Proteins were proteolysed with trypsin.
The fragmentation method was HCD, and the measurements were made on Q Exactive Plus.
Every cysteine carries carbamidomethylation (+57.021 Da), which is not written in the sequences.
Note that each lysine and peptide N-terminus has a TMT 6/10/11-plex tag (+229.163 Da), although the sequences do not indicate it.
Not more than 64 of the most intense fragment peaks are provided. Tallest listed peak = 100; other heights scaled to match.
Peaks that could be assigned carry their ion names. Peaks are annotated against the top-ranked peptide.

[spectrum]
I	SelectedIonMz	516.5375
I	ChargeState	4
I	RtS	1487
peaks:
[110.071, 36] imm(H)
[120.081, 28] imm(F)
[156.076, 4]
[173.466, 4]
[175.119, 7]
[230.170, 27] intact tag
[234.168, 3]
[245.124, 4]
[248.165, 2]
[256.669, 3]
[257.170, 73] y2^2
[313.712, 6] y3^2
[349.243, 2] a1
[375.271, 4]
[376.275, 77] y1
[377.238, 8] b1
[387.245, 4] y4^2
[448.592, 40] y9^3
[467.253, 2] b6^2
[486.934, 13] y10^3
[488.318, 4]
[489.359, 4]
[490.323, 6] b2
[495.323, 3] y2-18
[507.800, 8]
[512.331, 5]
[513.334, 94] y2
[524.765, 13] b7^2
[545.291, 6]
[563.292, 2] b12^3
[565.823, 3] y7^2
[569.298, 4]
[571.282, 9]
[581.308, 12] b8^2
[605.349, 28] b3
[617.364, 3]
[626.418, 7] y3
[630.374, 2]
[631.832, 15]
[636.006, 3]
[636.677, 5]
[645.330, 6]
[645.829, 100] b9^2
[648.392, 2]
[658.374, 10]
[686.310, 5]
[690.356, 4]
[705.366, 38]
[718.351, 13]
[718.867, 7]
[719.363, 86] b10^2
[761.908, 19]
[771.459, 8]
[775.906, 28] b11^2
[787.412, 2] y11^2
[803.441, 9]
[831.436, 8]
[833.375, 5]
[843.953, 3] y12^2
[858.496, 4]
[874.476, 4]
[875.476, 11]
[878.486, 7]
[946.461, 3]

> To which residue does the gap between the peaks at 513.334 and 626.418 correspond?
The interval measures 113.084 and matches leucine or isoleucine (L/I), residue mass 113.084.

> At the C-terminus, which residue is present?
Lysine, i.e. K.

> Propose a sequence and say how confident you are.
1) FIDDGRDLEFIHK | almost certain, 99%

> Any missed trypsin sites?
1 altogether: after R6.